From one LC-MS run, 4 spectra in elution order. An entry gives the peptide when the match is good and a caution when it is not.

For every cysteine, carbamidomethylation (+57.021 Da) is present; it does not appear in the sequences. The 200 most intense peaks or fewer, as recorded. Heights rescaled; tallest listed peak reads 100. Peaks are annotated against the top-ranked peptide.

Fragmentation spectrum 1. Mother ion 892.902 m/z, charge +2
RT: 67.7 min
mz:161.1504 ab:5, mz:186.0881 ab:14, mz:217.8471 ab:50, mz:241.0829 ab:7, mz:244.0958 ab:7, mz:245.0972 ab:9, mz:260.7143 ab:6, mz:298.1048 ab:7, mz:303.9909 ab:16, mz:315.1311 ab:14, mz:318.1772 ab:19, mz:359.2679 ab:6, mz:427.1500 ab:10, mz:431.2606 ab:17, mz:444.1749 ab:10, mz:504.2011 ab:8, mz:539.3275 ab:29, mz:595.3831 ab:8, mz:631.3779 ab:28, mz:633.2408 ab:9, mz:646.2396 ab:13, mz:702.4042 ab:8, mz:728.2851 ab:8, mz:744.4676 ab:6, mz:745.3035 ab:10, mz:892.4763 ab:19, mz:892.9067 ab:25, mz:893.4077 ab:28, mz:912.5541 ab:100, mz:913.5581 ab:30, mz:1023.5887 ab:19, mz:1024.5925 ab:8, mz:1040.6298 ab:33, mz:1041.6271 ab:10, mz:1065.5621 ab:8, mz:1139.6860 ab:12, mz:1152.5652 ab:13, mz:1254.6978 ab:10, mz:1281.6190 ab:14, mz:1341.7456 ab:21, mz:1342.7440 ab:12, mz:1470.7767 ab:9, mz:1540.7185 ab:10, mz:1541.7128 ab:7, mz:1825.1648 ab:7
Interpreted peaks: 245.0972 b2, 504.2011 b4, 539.3275 y5, 633.2408 b5, 702.4042 y6, 892.9067 prec++, 893.4077 prec++ M+1, 1065.5621 y9, 1152.5652 y10, 1281.6190 y11, 1540.7185 y13, 1541.7128 y13 M+1
First choice: PM(ox)CVESFSEYPPLGR [0.90]
Residues the ladder does not order: P1-M2, C3-V4, F7-E9, P11-R15

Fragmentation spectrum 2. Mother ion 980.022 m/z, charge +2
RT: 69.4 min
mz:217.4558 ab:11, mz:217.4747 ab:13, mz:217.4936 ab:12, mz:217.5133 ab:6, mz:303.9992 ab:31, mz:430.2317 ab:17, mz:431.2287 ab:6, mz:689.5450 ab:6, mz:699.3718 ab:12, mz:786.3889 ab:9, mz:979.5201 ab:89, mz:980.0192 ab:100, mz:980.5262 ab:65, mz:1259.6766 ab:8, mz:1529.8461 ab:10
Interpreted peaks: 430.2317 y4, 699.3718 y7, 786.3889 y8, 979.5201 prec++, 980.0192 prec++ M+1, 980.5262 prec++ M+2, 1259.6766 b12
First choice: RASGQAFEVILSPTAPDAK as its M+1 isotope [0.60]

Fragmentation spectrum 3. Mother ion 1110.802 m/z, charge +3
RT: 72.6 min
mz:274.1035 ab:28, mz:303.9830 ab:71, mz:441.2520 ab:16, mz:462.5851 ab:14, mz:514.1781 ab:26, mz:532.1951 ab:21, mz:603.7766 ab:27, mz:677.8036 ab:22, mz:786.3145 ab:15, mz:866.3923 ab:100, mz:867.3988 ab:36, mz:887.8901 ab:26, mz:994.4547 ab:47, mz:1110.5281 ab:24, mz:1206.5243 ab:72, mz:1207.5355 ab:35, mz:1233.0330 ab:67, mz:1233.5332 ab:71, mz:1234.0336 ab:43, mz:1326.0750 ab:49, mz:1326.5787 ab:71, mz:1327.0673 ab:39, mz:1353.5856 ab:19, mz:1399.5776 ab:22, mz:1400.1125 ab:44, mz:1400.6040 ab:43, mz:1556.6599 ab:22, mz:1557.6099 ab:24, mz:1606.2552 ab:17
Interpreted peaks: 274.1035 b3, 514.1781 b5-H2O, 532.1951 b5, 603.7766 y11++, 866.3923 y8, 867.3988 y8 M+1, 994.4547 y9, 1206.5243 y11, 1207.5355 y11 M+1, 1233.0330 y21++, 1233.5332 y21++ M+1, 1234.0336 y21++ M+2, 1326.0750 y22++, 1326.5787 y22++ M+1, 1353.5856 y12, 1556.6599 b13
First choice: SGEEEFWSNQHPQPYCFPDQPGGTSYER as its M+1 isotope [0.90]
Residues the ladder does not order: S1-E3, S8-Q13, P14-C16, P18-D19, P21-R28

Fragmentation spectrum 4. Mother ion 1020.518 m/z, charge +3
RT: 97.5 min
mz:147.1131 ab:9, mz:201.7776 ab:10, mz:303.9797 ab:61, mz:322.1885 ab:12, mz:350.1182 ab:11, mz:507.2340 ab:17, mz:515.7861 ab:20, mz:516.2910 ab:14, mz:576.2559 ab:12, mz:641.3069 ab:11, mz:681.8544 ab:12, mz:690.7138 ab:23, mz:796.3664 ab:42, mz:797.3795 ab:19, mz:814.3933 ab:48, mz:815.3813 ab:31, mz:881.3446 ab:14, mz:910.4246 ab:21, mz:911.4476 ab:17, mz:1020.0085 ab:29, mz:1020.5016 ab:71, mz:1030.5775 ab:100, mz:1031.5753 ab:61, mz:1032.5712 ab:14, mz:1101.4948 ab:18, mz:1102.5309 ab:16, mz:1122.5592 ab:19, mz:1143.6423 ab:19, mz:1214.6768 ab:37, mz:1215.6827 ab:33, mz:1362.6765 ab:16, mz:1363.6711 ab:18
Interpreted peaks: 322.1885 y2, 515.7861 y9++, 516.2910 y9++ M+1, 796.3664 b11-H2O, 814.3933 b11, 911.4476 b12, 1030.5775 y9, 1031.5753 y9 M+1, 1032.5712 y9 M+2, 1122.5592 y22++, 1143.6423 y10, 1214.6768 y11, 1215.6827 y11 M+1
First choice: GPGGFGAGGGVPGGGM(ox)QSGQTIALPAQGLIEFR as its M+2 isotope [0.60]

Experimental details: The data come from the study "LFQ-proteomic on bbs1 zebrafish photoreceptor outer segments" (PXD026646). Species of origin: Danio rerio. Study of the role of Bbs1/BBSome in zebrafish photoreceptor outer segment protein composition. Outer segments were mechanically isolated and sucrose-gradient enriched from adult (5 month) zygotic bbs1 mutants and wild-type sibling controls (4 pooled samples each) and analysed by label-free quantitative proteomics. Conditions of this sample: material: photoreceptor outer segments (retina); genotype: wild type sibling; time: adult, 5 months; extract: sucrose gradient enriched outer segments. The proteins were cleaved with trypsin. The peptide ions were fragmented by HCD; the mass spectrometer was Q Exactive HF.